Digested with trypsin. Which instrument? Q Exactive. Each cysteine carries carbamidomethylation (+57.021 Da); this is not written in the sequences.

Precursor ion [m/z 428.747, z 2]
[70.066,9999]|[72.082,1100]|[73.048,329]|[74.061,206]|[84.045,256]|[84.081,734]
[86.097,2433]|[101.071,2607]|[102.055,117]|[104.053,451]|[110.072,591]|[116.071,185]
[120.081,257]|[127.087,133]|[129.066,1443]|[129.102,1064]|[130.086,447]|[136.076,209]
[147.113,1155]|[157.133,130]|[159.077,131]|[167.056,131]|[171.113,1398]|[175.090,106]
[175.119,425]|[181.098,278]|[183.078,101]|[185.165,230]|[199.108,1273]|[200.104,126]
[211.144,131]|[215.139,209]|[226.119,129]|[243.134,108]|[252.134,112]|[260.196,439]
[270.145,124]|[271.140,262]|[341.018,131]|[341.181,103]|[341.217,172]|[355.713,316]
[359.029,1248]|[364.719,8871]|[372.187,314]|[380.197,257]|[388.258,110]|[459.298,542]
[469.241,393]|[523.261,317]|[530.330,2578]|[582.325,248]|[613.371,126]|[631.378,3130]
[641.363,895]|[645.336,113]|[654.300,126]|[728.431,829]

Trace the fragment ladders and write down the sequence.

From precursor m/z 428.747 and charge 2+, the neutral mass comes to 855.479 Da.

Starting from water plus a proton (19.018), the y series reads from the C-terminus:
y1 147.113: +128.095 = K
y2 260.196: +113.083 = L/I
y3 388.258: +128.062 = Q
y5 530.330: +142.072 = a gap consistent with A + A
y6 631.378: +101.048 = T
y7 728.431: +97.053 = P
The whole peptide (MH+) lies 128.06 above the last y ion, matching possibly Q, or A + G

Here is the b series, read from the N-terminus and starting from a proton (1.007):
b ion 129.066: +128.059 = possibly Q, or A + G
b ion 226.119: +97.053 = P
b ion 469.241: +243.122 = possibly D + K, or R + S
From the final b ion to the full peptide (MH+, water subtracted): 369.24 = a stretch of undetermined residues

From these steps alone: [128.059 Da]PT[142.072 Da]QLK. L stands for leucine or isoleucine, which have the same mass.

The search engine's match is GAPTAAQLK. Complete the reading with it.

GA weighs 128.059, for the gap of 128.059.
AA weighs 142.074, for the gap of 142.072.
Total: 855.481 Da calculated, 855.479 Da from the precursor.

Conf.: almost certain, 99%
Ions assigned: 70.066 is imm. P; 74.061 is imm. T; 84.045 is imm. Q-17; 84.081 is imm. K-17; 86.097 is imm. L/I; 101.071 is a2; 129.066 is b2; 129.102 is y1-18; 130.086 is y1-17; 147.113 is y1; 171.113 is internal PT-28; 181.098 is internal PT-18; 199.108 is internal PT; 200.104 is internal AQ; 226.119 is b3; 252.134 is internal APT-18; 260.196 is y2; 270.145 is internal APT; 271.140 is internal AAQ; 341.181 is internal APTA; 355.713 is y7-18^2+; 364.719 is y7^2+; 372.187 is internal TAAQ; 380.197 is b5-18; 388.258 is y3; 469.241 is b6; 530.330 is y5; 582.325 is internal PTAAQL; 613.371 is y6-18; 631.378 is y6; 728.431 is y7